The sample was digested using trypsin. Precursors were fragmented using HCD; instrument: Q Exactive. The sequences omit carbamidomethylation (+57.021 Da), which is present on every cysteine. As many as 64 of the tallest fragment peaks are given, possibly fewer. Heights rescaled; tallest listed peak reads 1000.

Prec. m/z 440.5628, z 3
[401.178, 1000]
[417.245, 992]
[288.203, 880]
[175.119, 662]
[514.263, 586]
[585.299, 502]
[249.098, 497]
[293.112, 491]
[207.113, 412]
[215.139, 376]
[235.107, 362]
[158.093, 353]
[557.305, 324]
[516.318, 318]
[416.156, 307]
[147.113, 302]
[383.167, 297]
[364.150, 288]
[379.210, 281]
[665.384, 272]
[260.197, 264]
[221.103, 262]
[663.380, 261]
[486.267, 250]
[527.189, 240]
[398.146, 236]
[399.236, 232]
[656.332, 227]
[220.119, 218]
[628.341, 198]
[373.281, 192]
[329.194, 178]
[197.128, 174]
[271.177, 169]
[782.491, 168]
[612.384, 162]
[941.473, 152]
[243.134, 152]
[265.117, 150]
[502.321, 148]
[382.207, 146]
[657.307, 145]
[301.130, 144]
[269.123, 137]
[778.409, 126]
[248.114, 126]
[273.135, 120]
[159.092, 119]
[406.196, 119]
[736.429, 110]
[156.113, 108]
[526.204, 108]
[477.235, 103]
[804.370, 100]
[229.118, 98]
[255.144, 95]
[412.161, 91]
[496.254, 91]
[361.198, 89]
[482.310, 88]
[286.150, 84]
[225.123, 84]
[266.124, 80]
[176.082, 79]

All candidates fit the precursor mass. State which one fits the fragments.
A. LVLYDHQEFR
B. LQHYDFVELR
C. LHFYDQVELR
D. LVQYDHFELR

Answer: B
How many b and y ions match? 1 for A, 10 for B, 5 for C and 3 for D.

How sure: very high
Peaks accounted for: y1-17 158.093; y1 175.119; b2-17 225.123; y2-17 271.177; y2 288.203; b3-18 361.198; b3 379.210; y3-18 399.236; int(HYD) 416.156; y3 417.245; y4 516.318; b5 657.307; y5 663.380; y6 778.409; b6 804.370; y7 941.473